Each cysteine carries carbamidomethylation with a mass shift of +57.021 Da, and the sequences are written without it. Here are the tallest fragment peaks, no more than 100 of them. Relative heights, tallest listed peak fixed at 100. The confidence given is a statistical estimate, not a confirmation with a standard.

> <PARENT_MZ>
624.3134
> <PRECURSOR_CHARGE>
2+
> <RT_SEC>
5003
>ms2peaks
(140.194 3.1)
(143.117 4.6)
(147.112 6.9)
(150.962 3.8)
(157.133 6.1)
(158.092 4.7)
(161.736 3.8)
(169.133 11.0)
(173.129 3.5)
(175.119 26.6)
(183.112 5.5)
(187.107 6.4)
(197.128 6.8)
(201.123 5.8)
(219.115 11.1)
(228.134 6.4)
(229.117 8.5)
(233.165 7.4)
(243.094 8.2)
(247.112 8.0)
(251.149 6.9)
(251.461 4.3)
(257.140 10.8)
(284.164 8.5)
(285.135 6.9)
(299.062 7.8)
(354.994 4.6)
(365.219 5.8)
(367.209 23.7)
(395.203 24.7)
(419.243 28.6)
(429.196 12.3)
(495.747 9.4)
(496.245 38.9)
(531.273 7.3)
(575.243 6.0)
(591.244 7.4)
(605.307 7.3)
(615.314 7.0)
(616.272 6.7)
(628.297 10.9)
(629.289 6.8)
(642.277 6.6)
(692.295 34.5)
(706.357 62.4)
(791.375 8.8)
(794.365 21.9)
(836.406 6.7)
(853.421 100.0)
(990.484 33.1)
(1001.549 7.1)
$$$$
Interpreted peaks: 853.421: y7+, 706.357: y6+, 990.484: y8+, 419.243: y3+, 175.119: y1+, 395.203: b4+, 367.209: a4+, 257.140: internal HF-CO, 495.747: y8++, 229.117: internal DL, 605.307: y5+, 615.314: prec-H2O++, 285.135: internal HF, 251.149: internal IH, 836.406: y7-NH3+, 201.123: internal SI, 183.112: internal SI-H2O, 158.092: y1-NH3+, 173.129: internal SI-CO
Peptide: GSIHFTADLMR
Match confidence: near certain
Mass error: -0.5 ppm
Bonds covered: 6 of 10
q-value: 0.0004

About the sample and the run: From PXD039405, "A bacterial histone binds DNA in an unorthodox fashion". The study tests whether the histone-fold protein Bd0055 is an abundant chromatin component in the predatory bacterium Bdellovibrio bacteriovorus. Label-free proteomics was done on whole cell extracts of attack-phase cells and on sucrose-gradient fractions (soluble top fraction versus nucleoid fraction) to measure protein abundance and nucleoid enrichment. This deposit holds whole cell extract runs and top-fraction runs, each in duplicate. The protein sample was treated with trypsin for digestion. Fragmentation method: HCD.